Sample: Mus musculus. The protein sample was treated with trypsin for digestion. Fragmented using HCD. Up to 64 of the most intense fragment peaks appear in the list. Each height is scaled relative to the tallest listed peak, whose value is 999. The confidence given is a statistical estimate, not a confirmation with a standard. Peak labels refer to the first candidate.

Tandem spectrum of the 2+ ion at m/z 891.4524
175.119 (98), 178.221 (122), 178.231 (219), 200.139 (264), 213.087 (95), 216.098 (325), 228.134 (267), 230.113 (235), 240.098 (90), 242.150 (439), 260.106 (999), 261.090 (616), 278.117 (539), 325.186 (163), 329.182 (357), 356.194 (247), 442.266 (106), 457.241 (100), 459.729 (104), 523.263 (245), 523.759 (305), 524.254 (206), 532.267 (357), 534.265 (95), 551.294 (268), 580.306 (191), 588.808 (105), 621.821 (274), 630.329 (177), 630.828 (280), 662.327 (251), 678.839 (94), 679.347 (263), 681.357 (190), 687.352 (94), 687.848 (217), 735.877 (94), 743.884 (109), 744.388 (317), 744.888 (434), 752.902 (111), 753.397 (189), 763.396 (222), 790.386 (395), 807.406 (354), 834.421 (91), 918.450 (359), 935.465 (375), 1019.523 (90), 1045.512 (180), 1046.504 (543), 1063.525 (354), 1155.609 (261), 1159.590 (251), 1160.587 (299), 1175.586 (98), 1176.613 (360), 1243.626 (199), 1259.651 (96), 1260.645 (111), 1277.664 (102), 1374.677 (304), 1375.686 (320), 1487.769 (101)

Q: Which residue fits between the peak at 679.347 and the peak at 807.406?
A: They sit 128.059 apart, and that matches glutamine (Q) (residue mass 128.059).

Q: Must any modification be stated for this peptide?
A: No, nothing to report.

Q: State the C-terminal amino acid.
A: Methionine, symbol M.

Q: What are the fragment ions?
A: y2 = 278.117, b2 = 230.113, b5 = 551.294, b6 = 679.347, b7 = 807.406, b8 = 935.465, b9 = 1063.525, b9++ = 532.267, b10 = 1176.613, b10++ = 588.808, b11 = 1277.664, b13++ = 752.902, y2-H2O = 260.106, y2-NH3 = 261.090, b2-NH3 = 213.087, b3-H2O = 325.186, b5-NH3 = 534.265, b6-NH3 = 662.327, b7-NH3 = 790.386, b8-NH3 = 918.450, b8-NH3++ = 459.729, b9-H2O = 1045.512, b9-NH3 = 1046.504, b9-H2O++ = 523.263, b9-NH3++ = 523.759, b10-NH3 = 1159.590, b11-H2O = 1259.651, b11-NH3 = 1260.645, b11-H2O++ = 630.329, b11-NH3++ = 630.828, b12-NH3 = 1374.677, b12-H2O++ = 687.352, b12-NH3++ = 687.848, b13-NH3 = 1487.769, b13-H2O++ = 743.884, b13-NH3++ = 744.388, int. NL-CO = 200.139, int. TN = 216.098, int. NL = 228.134, int. QL = 242.150, int. LTN = 329.182, int. NLQ = 356.194, int. LTNL = 442.266, int. QLTN = 457.241, b13-NH3++ iso1 = 744.888, b13++ iso1 = 753.397, b10-NH3 iso1 = 1160.587, b12-NH3 iso1 = 1375.686

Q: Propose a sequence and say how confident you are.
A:
#1 QTIAHQQQQLTNLQM, confident

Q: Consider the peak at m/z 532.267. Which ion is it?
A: Assignment for m/z 532.267: b9++, i.e. the first 9 residues (QTIAHQQQQ), charge 2+.